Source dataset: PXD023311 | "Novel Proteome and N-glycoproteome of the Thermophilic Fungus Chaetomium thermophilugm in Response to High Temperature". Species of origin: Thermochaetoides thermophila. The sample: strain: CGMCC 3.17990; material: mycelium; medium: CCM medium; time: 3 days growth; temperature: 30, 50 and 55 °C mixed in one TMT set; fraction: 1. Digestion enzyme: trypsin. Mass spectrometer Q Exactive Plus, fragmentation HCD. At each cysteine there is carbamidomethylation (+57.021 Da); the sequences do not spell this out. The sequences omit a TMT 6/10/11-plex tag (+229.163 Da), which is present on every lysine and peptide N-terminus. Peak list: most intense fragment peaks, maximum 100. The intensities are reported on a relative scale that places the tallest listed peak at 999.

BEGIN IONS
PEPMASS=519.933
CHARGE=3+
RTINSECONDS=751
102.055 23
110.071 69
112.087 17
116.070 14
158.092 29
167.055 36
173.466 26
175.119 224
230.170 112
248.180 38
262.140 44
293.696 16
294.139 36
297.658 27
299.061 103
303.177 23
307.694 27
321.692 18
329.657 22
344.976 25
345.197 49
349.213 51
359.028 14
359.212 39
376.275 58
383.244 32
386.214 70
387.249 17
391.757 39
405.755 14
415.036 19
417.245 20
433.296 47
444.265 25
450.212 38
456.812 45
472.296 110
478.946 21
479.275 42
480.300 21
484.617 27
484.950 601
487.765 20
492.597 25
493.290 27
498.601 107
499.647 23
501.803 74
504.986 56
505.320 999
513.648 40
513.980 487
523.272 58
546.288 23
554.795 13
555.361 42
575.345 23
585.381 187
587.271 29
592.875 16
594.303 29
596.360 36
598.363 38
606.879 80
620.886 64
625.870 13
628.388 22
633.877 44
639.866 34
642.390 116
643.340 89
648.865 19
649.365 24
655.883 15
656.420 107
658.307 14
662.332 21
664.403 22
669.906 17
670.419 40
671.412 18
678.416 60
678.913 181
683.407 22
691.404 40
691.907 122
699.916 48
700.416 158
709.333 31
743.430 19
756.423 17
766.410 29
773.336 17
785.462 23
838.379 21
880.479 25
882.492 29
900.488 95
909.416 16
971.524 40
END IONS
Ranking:
1. ELLAEDAHM[Oxidation]QR, 0.99
Modified residues: oxidation on M9
Molecular formula: C62[13C]4H109N18[15N]O22S
Calculated mass: 1556.7820 Da
Matched intensity: 26%
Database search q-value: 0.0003
Protein match: UPF0045 protein ECM15-like protein (CTHT_0024790, G0S5M4)
Residues: 108-118
Residues the ladder does not order: none
Explained peaks: 175.119 y1 | 303.177 y2 | 450.212 y3 | 587.271 y4 | 294.139 y4²⁺ | 658.307 y5 | 329.657 y5²⁺ | 773.336 y6 | 359.212 b1 | 472.296 b2 | 585.381 b3 | 656.420 b4 | 785.462 b5 | 900.488 b6 | 971.524 b7 | 554.795 b8²⁺ | 158.092 y1-NH3 | 386.214 y3-CH4SO | 523.272 y4-CH4SO | 262.140 y4-CH4SO²⁺ | 297.658 y5-CH4SO²⁺ | 709.333 y6-CH4SO | 838.379 y7-CH4SO | 909.416 y8-CH4SO | 498.601 prec-CH4SO³⁺ | 102.055 imm(E) | 110.071 imm(H) | 112.087 imm(R-NH3) | 230.170 cleaved tag